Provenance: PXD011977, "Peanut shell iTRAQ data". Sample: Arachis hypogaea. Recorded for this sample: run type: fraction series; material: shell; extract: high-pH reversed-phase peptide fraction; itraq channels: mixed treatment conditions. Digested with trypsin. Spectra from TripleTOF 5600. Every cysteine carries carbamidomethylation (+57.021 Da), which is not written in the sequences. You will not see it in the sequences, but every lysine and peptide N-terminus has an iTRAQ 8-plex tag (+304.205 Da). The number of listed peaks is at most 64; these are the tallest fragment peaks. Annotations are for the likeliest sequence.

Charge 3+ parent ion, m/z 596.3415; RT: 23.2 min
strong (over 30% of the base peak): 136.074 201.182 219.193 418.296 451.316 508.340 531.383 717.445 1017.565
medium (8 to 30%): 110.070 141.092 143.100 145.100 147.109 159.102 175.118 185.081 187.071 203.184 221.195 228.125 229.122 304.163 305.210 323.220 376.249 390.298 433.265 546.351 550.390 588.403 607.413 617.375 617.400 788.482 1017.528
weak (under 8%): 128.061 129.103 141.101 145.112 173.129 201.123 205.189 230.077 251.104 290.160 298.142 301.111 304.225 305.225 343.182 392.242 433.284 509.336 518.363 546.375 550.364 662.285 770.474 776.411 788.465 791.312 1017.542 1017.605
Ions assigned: y1 at 451.316, y2 at 508.340, y3 at 607.413, y4 at 770.474, b1 at 418.296, b2 at 531.383, b3 at 588.403, b4 at 717.445, b5 at 788.482, b7 at 1017.542, a1 at 390.298, immonium Y at 136.074
Likeliest peptide: LIGEANDYVGK
Match confidence: very strong
Mods: only the fixed ones
Monoisotopic mass: 1786.0086 Da
Mass error: -3.3 ppm
Explained intensity: 40%
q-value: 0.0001